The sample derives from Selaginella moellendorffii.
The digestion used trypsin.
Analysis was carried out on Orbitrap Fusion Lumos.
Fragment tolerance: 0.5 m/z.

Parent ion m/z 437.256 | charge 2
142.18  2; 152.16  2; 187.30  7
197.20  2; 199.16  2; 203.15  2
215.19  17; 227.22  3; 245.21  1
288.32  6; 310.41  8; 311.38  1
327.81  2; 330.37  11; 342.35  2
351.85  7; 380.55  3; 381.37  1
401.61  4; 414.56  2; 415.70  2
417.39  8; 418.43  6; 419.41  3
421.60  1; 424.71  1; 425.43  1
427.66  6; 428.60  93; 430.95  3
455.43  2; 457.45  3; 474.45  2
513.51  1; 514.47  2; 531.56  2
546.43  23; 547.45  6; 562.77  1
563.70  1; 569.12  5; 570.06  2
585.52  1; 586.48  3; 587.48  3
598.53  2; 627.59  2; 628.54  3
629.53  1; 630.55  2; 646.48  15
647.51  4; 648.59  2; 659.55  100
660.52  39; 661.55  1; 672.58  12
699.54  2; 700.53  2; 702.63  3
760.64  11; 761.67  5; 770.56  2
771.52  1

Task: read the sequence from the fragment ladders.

Taking the precursor at m/z 437.256 with its charge of 2+, we get a neutral mass of 872.497 Da.

y series from the C-terminal end, starting value H2O + H+ (19.018):
y2 288.32: +269.30 = possibly L/I + R (order not shown)
y3 417.39: +129.07 = E
y4 546.43: +129.04 = E
y5 659.55: +113.12 = L/I
y6 760.64: +101.09 = T
The whole peptide (MH+) lies 112.86 above the last y ion, matching L/I

Take a proton (1.007) as the start and read the b series from the N-terminus:
b2 215.19: +214.18 = possibly D + V, or L/I + T (order not shown)
b4 457.45: +242.26 = possibly E + L/I, or K/Q + N (order not shown)
b5 586.48: +129.03 = E
From the final b ion to the whole peptide (MH+ minus water): 269.01 = possibly L/I + R (order not shown)

Sequence with mass gaps: LTLEE{269.30}. L stands for leucine or isoleucine, which have the same mass.

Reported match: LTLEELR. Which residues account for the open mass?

The gap of 269.30 is LR, calculated 269.185.
Total: 872.497 Da calculated, 872.497 Da from the precursor.

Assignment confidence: high
Peak labels: y2 288.32; y3 417.39; y4 546.43; y5 659.55; y5^2 330.37; y6 760.64; b2 215.19; b4 457.45; b5 586.48; b3-H2O 310.41; a2 187.30; parent-H2O^2 428.60; y4+i 547.45; y5+i 660.52; y6+i 761.67